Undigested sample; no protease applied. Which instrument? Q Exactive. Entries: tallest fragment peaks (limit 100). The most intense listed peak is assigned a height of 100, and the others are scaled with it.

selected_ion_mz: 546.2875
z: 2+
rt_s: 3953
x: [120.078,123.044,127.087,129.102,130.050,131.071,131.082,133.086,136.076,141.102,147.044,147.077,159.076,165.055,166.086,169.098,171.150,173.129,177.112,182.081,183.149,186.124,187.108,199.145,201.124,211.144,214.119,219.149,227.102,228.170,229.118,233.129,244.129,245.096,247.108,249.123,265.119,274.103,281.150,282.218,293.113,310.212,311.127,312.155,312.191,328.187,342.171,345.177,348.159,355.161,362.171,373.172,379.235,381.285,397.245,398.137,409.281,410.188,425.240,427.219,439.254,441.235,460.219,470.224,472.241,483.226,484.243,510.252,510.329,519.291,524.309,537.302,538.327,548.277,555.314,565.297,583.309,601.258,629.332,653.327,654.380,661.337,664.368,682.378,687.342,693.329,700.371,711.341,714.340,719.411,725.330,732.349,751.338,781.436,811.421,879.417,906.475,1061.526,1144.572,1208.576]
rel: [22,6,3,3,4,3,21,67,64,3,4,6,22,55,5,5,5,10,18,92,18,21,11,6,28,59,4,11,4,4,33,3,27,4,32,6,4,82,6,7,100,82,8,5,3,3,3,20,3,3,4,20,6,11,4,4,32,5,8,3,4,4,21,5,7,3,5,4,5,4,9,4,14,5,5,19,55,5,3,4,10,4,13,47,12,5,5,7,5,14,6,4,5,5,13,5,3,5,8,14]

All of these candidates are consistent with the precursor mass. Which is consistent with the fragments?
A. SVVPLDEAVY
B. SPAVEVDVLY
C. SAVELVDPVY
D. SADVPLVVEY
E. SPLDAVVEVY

D, SADVPLVVEY. b and y ions matched to peaks: 4 for A, 3 for B, 4 for C, 9 for D and 7 for E.

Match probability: 99%
Peak assignments: [(131.082, "a2"), (136.076, "Imm-Y"), (159.076, "b2"), (182.081, "y1"), (274.103, "b3"), (293.113, "y2-18"), (310.212, "internal VPL"), (311.127, "y2"), (312.155, "internal DVP"), (328.187, "internal VVE"), (345.177, "a4"), (355.161, "b4-18"), (373.172, "b4"), (409.281, "internal VPLV"), (410.188, "y3"), (425.240, "internal DVPL"), (470.224, "b5"), (538.327, "internal PLVVE"), (555.314, "a6"), (565.297, "b6-18"), (583.309, "b6"), (654.380, "a7"), (664.368, "b7-18"), (682.378, "b7")]